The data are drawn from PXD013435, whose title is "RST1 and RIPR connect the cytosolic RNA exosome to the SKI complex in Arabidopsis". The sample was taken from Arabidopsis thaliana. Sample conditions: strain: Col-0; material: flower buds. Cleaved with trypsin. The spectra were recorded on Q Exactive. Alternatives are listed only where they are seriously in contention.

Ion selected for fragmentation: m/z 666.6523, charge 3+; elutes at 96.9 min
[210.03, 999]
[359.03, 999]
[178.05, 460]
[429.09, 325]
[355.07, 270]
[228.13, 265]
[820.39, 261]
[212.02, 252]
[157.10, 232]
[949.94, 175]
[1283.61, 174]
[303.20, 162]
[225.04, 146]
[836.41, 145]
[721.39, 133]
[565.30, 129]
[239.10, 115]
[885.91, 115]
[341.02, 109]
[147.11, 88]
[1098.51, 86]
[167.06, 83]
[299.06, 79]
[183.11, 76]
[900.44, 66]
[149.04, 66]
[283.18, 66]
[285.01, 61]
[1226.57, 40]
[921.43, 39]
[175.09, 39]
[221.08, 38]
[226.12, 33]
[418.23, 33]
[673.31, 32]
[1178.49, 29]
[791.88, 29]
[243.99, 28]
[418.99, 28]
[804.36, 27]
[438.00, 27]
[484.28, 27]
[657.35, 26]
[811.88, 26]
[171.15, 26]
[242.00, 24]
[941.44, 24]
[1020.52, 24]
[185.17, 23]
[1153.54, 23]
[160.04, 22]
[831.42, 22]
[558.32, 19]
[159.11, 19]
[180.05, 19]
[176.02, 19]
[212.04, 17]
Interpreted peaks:
147.11  y1
303.20  y3
418.23  y4
565.30  y5
721.39  y7
836.41  y8
1098.51  y10
1226.57  y12
791.88  y16 2+
820.39  y17 2+
885.91  y18 2+
921.43  y19 2+
949.94  y20 2+
157.10  b2
228.13  b3
900.44  b11
811.88  y17-NH3 2+
Possible peptides:
* VGAMGGNKGGAFDDGVFDGVK | 99%
Mods: none
Calculated mass: 1996.9313 Da
Precursor mass error: +1.9 ppm
Cleavages seen: 13 of 20
Measured neutral mass: 1996.935 Da
Order not shown by the fragments: G6-G9, G10-A11, F12-D13, G15-V16, G19-V20